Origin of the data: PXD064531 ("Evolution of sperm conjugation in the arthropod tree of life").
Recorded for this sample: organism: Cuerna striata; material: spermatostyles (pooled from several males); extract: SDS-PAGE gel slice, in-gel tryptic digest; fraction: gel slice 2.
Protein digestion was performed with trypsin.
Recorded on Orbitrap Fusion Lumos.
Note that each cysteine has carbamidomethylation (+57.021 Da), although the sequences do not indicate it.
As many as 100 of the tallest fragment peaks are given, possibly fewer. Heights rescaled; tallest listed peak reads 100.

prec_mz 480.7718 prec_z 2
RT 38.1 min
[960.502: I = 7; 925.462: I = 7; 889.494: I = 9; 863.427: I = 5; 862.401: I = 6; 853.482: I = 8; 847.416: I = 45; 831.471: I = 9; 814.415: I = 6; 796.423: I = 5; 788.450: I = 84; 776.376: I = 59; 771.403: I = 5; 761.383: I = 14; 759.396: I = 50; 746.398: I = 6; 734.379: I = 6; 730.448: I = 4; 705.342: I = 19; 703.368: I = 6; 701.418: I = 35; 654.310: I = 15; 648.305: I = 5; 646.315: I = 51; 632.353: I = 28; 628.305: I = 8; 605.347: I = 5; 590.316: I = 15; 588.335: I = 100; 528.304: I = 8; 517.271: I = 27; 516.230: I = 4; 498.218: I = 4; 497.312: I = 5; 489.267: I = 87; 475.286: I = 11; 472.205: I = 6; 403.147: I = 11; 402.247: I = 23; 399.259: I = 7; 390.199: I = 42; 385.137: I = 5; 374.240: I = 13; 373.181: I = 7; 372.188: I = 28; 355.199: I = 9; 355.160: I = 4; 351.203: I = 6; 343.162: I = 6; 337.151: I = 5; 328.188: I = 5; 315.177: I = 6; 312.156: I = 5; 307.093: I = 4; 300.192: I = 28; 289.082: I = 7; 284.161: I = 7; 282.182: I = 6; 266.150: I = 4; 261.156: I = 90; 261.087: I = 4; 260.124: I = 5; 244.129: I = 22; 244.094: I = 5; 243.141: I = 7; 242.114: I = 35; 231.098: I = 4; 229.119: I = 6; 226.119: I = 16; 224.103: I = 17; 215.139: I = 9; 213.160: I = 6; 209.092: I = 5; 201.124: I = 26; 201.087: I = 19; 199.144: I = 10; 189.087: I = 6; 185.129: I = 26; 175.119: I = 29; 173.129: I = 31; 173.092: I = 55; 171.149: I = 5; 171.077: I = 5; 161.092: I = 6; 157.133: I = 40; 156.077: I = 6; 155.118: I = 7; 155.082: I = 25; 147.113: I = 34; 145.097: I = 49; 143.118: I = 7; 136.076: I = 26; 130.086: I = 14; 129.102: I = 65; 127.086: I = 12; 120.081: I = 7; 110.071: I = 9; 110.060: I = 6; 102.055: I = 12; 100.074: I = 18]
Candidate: ATSLVVENK
Confidence in the match: 99%
Alternatives: none
Error: +0.3 ppm; Intensity explained: 53%; Neutral mass: 959.529 Da; Order not shown by the fragments: none
Fragment assignments: y1+ at 147.113, y2+ at 261.156, y3+ at 390.199, y4+ at 489.267, y5+ at 588.335, y6+ at 701.418, y7+ at 788.450, y8+ at 889.494, b2+ at 173.092, b3+ at 260.124, y1-H2O+ at 129.102, y1-NH3+ at 130.086, y2-NH3+ at 244.129, y3-H2O+ at 372.188, b2-H2O+ at 155.082, b3-H2O+ at 242.114, b4-H2O+ at 355.199, b8-H2O+ at 796.423, a2+ at 145.097, internal TS-CO at 161.092, internal TS-H2O at 171.077, internal VV-CO at 171.149, internal SL-CO at 173.129, internal TS at 189.087, internal VV at 199.144, internal SL at 201.124, internal LV at 213.160, internal VE at 229.119, internal EN at 244.094, internal SLV-H2O at 282.182, internal SLV at 300.192, internal VVE at 328.188, internal VEN at 343.162, internal SLVV at 399.259, imm(E) at 102.055
Likely interfering peptide: LAADDTLNK (2+, m/z 480.75): b2+ at 185.129, y3+ at 374.240, y4+ at 475.286, y5+ at 590.316, y6+ at 705.342, y7+ at 776.376, y8+ at 847.416